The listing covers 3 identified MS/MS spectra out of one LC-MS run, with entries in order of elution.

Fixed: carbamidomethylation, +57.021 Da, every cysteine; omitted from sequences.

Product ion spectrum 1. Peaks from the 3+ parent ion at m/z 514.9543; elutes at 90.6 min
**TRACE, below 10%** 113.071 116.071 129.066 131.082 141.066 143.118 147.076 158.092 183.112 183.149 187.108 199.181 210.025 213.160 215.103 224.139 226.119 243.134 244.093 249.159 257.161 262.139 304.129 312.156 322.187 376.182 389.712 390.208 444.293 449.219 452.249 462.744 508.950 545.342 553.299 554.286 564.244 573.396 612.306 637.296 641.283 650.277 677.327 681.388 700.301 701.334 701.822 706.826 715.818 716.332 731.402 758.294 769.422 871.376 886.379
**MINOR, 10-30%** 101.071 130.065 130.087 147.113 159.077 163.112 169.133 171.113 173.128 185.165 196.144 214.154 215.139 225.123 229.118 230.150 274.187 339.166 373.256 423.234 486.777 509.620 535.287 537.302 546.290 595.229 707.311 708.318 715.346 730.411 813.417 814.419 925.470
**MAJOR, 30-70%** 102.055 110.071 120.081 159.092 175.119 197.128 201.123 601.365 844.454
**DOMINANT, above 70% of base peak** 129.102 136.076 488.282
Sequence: QLDLTKNEIDVVR, probability 99%
Ion assignments:
- a1, 101.07
- Imm-E, 102.06
- y1-NH3, 158.09
- y1, 175.12
- a2, 214.15
- b2-H2O, 224.14
- b2-NH3, 225.12
- y2-NH3, 257.16
- y2, 274.19
- b3-H2O, 339.17
- y3, 373.26
- b4-H2O, 452.25
- b8-H2O^2+, 462.74
- y8^2+, 486.78
- y4, 488.28
- parent-H2O^3+, 508.95
- y9^2+, 537.30
- b5-H2O, 553.30
- b5-NH3, 554.29
- y5, 601.37
- b6-H2O, 681.39
- y6, 730.41
- y7, 844.45
- b8-NH3, 925.47

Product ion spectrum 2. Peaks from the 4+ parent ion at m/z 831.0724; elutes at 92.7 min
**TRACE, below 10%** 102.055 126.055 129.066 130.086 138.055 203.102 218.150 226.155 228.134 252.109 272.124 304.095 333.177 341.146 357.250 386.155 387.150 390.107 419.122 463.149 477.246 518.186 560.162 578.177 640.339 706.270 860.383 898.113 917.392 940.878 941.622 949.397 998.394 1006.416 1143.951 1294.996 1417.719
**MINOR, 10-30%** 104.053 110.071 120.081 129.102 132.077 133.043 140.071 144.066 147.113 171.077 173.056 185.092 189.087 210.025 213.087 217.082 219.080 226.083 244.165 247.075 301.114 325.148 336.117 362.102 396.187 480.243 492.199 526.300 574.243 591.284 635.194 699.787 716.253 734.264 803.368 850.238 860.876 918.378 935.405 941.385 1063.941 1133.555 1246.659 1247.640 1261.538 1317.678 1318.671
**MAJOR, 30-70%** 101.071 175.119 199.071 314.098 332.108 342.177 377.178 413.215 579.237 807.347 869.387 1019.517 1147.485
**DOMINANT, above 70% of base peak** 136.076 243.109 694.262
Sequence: DTDMDGVGDQCDNCPLEHNPDQLDSDSDR as its M+1 isotope, probability 90%
Ion assignments:
- Imm-Q, 101.07
- Imm-E, 102.06
- Imm-M, 104.05
- Imm-H, 110.07
- Imm-C(cam), 133.04
- int(DG), 173.06
- y1, 175.12
- int(PD-CO), 185.09
- a2, 189.09
- b2-H2O, 199.07
- int(PD), 213.09
- b2, 217.08
- int(DM-CO), 219.08
- int(DM), 247.08
- int(HN), 252.11
- int(DGV), 272.12
- int(GDQ), 301.11
- int(MDG), 304.10
- b3-H2O, 314.10
- b3, 332.11
- int(PDQ), 341.15
- int(DMD), 362.10
- y3, 377.18
- int(CDN), 390.11
- int(DMDG), 419.12
- b4, 463.15
- int(PLEH), 477.25
- y4, 492.20
- b5-H2O, 560.16
- y10^2+, 574.24
- b5, 578.18
- y5, 579.24
- int(PLEHN), 591.28
- b6, 635.19
- y6, 694.26
- a7, 706.27
- b7-H2O, 716.25
- b7, 734.26
- y7, 807.35
- y15-H2O^2+, 860.38
- y15-NH3^2+, 860.88
- y15^2+, 869.39
- y8-H2O, 917.39
- y8-NH3, 918.38
- y8, 935.41
- y16-NH3^2+, 940.88
- y16-NH3^2+ isotope, 941.39
- y16^2+, 949.40
- y17^2+, 1006.42
- y18^2+, 1063.94
- y19^2+, 1143.95
- y10, 1147.49
- y11, 1261.54

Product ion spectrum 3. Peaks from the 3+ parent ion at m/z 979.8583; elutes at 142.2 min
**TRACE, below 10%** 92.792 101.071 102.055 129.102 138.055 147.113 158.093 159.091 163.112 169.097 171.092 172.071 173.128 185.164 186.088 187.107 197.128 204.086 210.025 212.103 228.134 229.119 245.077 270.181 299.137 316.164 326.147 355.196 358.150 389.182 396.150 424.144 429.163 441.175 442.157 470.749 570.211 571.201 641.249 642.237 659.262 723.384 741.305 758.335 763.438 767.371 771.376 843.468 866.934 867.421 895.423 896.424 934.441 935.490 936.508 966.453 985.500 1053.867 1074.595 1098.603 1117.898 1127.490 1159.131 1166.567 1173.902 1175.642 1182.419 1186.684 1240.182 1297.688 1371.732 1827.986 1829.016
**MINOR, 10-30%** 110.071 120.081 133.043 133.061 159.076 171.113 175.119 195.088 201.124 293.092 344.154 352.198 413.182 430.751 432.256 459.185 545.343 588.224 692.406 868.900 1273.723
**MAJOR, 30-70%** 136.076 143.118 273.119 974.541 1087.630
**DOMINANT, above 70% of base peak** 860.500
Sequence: TGNADEAVTIHPVTGSISVLNPAFLGLSR as its M+1 isotope, probability 90%
Ion assignments:
- Imm-E, 102.06
- Imm-H, 110.07
- Imm-F, 120.08
- int(AV-CO), 143.12
- y1-NH3, 158.09
- b2, 159.08
- int(PA), 169.10
- int(AV), 171.11
- int(GN), 172.07
- int(VT-CO), 173.13
- y1, 175.12
- int(NA), 186.09
- int(SV), 187.11
- int(PV), 197.13
- int(VT), 201.12
- int(NP), 212.10
- int(LN), 228.13
- int(DE), 245.08
- b3, 273.12
- int(PAF), 316.16
- b4-H2O, 326.15
- b4, 344.15
- int(TIH), 352.20
- int(PVTG), 355.20
- y8^2+, 430.75
- y4, 432.26
- b5-H2O, 441.18
- b5-NH3, 442.16
- b5, 459.19
- y5, 545.34
- b6-H2O, 570.21
- b6-NH3, 571.20
- b6, 588.22
- b7-H2O, 641.25
- b7-NH3, 642.24
- b7, 659.26
- y6, 692.41
- b8-NH3, 741.31
- b8, 758.34
- y7, 763.44
- b16-NH3^2+, 767.37
- y8-NH3, 843.47
- y8, 860.50
- b18-H2O^2+, 866.93
- b18-NH3^2+, 867.42
- y9, 974.54
- y10, 1087.63
- y11, 1186.68
- y12, 1273.72

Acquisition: Origin (species): Homo sapiens. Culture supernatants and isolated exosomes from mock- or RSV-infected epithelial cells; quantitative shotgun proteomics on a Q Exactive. Protein cleavage by trypsin. These are HCD spectra.